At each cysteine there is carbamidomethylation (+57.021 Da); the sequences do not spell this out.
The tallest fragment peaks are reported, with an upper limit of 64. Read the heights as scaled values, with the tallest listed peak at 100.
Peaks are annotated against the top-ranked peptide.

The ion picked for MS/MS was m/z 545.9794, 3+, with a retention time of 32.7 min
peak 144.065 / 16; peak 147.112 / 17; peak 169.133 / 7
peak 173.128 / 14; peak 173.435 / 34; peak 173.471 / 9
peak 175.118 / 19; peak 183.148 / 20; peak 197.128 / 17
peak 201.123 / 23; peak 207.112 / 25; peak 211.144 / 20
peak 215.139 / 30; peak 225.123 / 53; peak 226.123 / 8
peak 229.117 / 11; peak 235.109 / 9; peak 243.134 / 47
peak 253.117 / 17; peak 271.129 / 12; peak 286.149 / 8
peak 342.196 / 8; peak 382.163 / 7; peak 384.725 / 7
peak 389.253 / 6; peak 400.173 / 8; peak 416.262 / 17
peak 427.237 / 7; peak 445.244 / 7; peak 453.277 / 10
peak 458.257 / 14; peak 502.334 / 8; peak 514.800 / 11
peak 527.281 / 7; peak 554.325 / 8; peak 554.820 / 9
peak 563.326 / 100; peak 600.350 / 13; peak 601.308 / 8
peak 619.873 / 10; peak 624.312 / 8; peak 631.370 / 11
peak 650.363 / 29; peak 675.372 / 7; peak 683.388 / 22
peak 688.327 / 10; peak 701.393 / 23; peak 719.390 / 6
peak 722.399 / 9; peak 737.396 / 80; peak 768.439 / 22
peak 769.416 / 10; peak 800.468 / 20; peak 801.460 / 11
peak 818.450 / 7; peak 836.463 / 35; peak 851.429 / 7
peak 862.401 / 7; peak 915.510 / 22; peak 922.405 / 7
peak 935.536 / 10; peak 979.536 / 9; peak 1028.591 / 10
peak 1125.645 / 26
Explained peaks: y1 +R at 175.118, y3 +IQ at 416.262, y4 +F at 563.326, y5 +S at 650.363, y6 +S at 737.396, y7 +V at 836.463, y8 +V at 935.536, b5 at 453.277, b6 +F at 600.350, b7 +T at 701.393, b8 +V at 800.468, y2-NH3 at 286.149, y6-H2O at 719.390, y7-H2O at 818.450, b7-H2O at 683.388, b7-H2O++ at 342.196, b14-H2O++ at 722.399, int. PVFT at 445.244
Sequences that fit:
- GAKPVFTVVSSFIQR (0.99)
Modified residues: none
Formula: C76H122N20O20
Theoretical neutral mass: 1634.9144 Da
Precursor mass error: +1.2 ppm
Explained intensity: 39%
Cleavages seen: 9 of 14
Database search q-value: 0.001
Protein: 1-deoxy-D-xylulose-5-phosphate synthase (FN1464, Q8R606)
Position in protein: 344-358
Protein's organism: Fusobacterium nucleatum
Measured neutral mass: 1634.916 Da
Order not shown by the fragments: G1-V5, I13-Q14

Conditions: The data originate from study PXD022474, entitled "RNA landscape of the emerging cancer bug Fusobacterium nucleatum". The sample under study is from Fusobacterium nucleatum subsp. nucleatum ATCC 23726. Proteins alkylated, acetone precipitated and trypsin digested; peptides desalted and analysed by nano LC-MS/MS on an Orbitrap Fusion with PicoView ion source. enzyme=trypsin. Instrument: Orbitrap Fusion (fragmentation by HCD).